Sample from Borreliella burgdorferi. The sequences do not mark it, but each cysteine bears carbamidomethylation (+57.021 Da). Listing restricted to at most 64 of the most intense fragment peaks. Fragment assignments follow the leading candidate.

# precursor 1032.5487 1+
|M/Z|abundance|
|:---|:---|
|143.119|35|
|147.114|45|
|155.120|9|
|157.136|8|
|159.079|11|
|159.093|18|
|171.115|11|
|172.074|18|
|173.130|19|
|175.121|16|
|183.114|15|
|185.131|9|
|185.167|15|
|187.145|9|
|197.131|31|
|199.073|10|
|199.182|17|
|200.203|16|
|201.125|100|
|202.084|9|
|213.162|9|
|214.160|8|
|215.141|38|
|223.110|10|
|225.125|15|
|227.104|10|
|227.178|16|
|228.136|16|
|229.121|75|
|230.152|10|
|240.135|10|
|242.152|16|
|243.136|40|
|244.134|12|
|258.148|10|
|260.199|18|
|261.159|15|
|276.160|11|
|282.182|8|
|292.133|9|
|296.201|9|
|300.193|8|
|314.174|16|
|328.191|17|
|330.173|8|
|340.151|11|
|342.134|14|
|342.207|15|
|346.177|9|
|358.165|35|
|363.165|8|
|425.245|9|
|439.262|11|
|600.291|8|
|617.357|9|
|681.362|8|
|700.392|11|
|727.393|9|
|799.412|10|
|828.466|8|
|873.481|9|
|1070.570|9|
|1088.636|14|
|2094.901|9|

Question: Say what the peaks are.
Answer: {"147.114": "y1 +K", "243.136": "b2 +EL", "358.165": "b3 +N(+0.98)", "600.291": "b5 +LE", "215.141": "a2", "330.173": "a3"}

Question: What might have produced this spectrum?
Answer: ELN(+0.98)LEKASK
Probability: 99%
Other contenders: n/a

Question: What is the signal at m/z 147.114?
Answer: For m/z 147.114, the assignment is y1: the last residue (K), charge 1+.

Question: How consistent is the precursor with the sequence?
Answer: That is an error of -8.2 ppm, since the calculated m/z is 1032.5572.

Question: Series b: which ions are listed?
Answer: b2, b3 and b5.